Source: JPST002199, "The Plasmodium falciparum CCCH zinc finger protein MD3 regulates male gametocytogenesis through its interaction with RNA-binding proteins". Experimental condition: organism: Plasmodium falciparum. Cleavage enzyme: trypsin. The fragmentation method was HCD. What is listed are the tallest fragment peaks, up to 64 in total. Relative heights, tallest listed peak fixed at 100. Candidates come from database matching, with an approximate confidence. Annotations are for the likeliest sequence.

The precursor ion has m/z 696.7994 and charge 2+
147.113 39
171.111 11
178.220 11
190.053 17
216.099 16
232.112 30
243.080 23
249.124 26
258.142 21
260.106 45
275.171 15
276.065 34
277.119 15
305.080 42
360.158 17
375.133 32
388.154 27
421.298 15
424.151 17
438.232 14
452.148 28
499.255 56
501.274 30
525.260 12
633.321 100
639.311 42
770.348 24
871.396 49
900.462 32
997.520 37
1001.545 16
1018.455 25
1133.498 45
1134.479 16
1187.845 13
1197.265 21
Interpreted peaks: 147.113 [y1 +K]; 275.171 [y2 +Q]; 438.232 [y3 +Y]; 525.260 [y4 +S]; 639.311 [y5 +N]; 770.348 [y6 +M]; 871.396 [y7 +T]; 1018.455 [y8 +F]; 1133.498 [y9 +D]; 260.106 [b2 +VC(cam)]; 375.133 [b3 +D]; 258.142 [y2-NH3]; 232.112 [a2]
Proposed sequence: VC(cam)DFTMNSYQK
Probability correct: 0.99
Chemical formula: C59H89N15O20S2
Calculated monoisotopic mass: 1391.5850 Da
Precursor mass error: -0.5 ppm
Matched intensity: 39%
Bonds covered: 9 of 10
Precursor neutral mass: 1391.584 Da
Stretches of unproven order: V1-C2